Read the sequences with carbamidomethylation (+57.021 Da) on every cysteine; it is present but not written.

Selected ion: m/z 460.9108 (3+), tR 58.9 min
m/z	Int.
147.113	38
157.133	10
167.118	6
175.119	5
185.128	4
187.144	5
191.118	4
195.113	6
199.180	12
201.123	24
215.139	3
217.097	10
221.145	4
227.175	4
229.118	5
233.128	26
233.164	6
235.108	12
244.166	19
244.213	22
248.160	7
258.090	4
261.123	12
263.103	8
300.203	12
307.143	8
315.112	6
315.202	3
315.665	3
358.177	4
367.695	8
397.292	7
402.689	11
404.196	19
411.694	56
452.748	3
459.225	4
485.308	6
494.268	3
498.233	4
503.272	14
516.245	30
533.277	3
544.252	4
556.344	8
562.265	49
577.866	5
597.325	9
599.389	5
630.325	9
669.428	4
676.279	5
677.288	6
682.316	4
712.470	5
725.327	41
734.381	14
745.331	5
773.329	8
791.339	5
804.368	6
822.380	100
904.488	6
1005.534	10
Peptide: FDITGIHSVYTK (prob. 99%)
Elemental formula: C64H97N15O19 | Calculated monoisotopic mass: 1379.7085 Da | Matched intensity: 22% | Cleavages seen: 7 of 11 | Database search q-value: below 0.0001 | Taxon: Entamoeba histolytica
Fragment annotation: {"147.11": "y1", "235.11": "a2", "248.16": "y2", "263.10": "b2", "358.18": "b3-18", "367.70": "y6^2", "452.75": "y8^2", "459.23": "b4-18", "494.27": "y9-18^2", "503.27": "y9^2", "516.25": "b5-18", "597.33": "y5", "734.38": "y6", "904.49": "y8", "1005.53": "y9"}

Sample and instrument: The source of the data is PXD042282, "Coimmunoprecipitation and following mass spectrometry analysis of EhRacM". This one is from Entamoeba histolytica HM-1:IMSS. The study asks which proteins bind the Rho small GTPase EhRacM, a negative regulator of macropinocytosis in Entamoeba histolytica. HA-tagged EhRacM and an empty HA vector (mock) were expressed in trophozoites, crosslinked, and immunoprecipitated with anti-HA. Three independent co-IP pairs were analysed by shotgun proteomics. Experimental condition: strain: HM-1:IMSS; material: trophozoites; genotype: HA-EhRacM overexpression; treatment: DSP crosslinking; medium: BIS medium; extract: anti-HA co-immunoprecipitation eluate. The protease used was trypsin. Analysis was carried out on Orbitrap Fusion Lumos.